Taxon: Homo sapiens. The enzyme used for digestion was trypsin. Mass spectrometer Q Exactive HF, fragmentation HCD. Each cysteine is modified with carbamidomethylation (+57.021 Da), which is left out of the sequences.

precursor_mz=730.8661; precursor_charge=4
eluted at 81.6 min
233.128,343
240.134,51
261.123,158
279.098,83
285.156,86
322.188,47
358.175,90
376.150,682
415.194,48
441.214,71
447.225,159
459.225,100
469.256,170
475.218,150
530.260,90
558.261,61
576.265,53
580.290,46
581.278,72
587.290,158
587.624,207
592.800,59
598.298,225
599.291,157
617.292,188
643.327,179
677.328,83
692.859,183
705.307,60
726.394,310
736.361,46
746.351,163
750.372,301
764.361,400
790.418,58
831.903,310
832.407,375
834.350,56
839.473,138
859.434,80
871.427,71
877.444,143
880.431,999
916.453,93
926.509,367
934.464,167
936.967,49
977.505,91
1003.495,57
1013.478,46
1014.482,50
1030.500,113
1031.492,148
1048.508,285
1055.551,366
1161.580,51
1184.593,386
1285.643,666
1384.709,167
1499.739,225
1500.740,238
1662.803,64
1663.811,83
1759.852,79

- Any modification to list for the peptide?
  None to report.

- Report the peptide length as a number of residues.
  25 residues in total.

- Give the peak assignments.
  322.188 y2 +FR | 469.256 y3 +F | 598.298 y4 +E | 726.394 y5 +K | 839.473 y6 +I | 926.509 y7 +S | 1055.551 y8 +E | 1184.593 y9 +E | 592.800 y9²⁺ | 1285.643 y10 +T | 643.327 y10²⁺ | 1384.709 y11 +V | 692.859 y11²⁺ | 1499.739 y12 +D | 750.372 y12²⁺ | 1662.803 y13 +Y | 831.903 y13²⁺ | 1759.852 y14 +P | 880.431 y14²⁺ | 587.290 y14³⁺ | 936.967 y15²⁺ +L | 617.292 b6 | 764.361 b7 +F | 877.444 b8 +L | 934.464 b9 +G | 1048.508 b10 +N | 580.290 y4-H2O | 871.427 y14-H2O²⁺ | 746.351 b7-H2O | 859.434 b8-H2O | 916.453 b9-H2O | 1030.500 b10-H2O | 1031.492 b10-NH3 | 736.361 a7 | 233.128 internal PY-CO | 261.123 internal PY | 279.098 internal YD | 285.156 internal LGN | 358.175 internal PPY | 376.150 internal PYD | 459.225 internal PPYT | 475.218 internal PYDV | 530.260 internal PPYTA | 576.265 internal PYDVT | 677.328 internal PPYTAF | 705.307 internal PYDVTE | 587.624 y14³⁺ isotope | 832.407 y13²⁺ isotope | 1500.740 y12 isotope | 1663.811 y13 isotope

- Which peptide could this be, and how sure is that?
  SPPYTAFLGNLPYDVTEESIKEFFR
Est. probability: 98%

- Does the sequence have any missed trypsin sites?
  1 left uncut: after K21.

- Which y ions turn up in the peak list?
  y2, y3, y4, y5, y6, y7, y8, y9, y10, y11, y12, y13, y14 and y15.

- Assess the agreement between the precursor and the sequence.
  Theoretical m/z = 730.8655, thus error = +0.8 ppm.

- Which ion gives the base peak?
  Ion: y14²⁺. m/z: 880.431. Corresponds to the last 14 residues (PYDVTEESIKEFFR), charge 2+.